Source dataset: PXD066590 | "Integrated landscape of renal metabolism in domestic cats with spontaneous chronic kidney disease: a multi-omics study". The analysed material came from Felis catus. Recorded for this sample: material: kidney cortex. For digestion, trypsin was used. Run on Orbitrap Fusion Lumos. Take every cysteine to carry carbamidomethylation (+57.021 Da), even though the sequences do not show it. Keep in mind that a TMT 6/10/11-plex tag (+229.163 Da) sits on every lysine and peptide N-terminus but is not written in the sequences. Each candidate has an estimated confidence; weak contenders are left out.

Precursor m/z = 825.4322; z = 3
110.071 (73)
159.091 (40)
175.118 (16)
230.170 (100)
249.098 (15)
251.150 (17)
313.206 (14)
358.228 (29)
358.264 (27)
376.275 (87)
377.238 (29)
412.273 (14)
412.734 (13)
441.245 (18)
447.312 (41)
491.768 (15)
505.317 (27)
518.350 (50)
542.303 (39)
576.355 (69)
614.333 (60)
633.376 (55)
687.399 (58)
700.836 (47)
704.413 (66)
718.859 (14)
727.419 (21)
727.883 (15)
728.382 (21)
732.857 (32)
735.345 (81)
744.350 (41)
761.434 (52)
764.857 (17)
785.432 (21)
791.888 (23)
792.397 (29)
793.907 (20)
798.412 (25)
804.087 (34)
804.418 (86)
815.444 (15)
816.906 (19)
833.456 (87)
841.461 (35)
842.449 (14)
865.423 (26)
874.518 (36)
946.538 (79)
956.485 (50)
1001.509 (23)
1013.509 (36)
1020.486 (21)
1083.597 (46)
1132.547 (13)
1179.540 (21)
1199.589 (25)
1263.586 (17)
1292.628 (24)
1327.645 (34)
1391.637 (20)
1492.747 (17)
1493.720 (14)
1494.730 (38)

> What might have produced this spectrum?
FPVNHGTSSEDSLLQDAAK (secure)

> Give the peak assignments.
tag ion = 230.170, y1 = 376.275, b12-H2O^2 = 735.345, H immonium = 110.071, b4 = 687.399, y4 = 633.376, y5 = 761.434, y3 = 518.350, b11^2 = 700.836, y2 = 447.312, b12^2 = 744.350, y6 = 874.518, b1 = 377.238, y1-H2O = 358.264, b13-H2O^2 = 791.888, b6^2 = 441.245, b7^2 = 491.768, b5^2 = 412.734